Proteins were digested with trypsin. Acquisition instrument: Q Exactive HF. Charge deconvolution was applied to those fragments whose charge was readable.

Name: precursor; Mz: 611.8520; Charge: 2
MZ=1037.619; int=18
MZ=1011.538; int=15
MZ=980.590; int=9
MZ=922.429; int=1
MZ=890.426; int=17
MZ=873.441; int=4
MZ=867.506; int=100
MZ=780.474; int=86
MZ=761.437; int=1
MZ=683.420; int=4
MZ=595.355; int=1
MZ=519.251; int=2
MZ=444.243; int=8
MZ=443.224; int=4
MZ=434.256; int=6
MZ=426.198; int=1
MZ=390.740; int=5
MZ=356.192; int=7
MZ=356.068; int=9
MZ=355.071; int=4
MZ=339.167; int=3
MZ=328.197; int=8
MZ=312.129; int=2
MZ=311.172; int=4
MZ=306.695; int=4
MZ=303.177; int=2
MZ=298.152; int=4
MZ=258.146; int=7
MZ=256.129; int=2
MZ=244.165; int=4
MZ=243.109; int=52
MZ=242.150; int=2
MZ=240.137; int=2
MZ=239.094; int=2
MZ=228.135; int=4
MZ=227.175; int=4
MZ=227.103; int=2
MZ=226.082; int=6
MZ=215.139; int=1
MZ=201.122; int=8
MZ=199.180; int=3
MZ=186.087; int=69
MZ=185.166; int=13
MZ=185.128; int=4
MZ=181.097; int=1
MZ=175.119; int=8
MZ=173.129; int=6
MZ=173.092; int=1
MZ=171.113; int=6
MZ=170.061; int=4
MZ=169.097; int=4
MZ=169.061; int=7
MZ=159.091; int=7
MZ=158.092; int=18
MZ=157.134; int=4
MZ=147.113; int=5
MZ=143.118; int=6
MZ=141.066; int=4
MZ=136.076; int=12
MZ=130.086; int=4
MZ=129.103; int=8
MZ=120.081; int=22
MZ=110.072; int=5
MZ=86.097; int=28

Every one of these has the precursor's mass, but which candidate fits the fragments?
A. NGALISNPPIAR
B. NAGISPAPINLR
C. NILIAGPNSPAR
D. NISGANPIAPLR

Option B, NAGISPAPINLR.

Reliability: very likely, 90%
Matched peaks: y1 = 175.119, y6 = 683.420, y7 = 780.474, y7++ = 390.740, y8 = 867.506, y8++ = 434.256, y9 = 980.590, y10 = 1037.619, b2 = 186.087, b3 = 243.109, b4 = 356.192, b5 = 443.224, y5-NH3 = 595.355, b2-NH3 = 169.061, b3-NH3 = 226.082, b4-NH3 = 339.167, b5-NH3 = 426.198, a2 = 158.092, a4 = 328.197, internal GI-CO = 143.118, internal PA = 169.097, internal GI = 171.113, internal IS-CO = 173.129, internal IS = 201.122, internal IN = 228.135, internal GIS-H2O = 240.137, internal AGI = 242.150, internal SPA = 256.129, internal GIS = 258.146, imm L/I = 86.097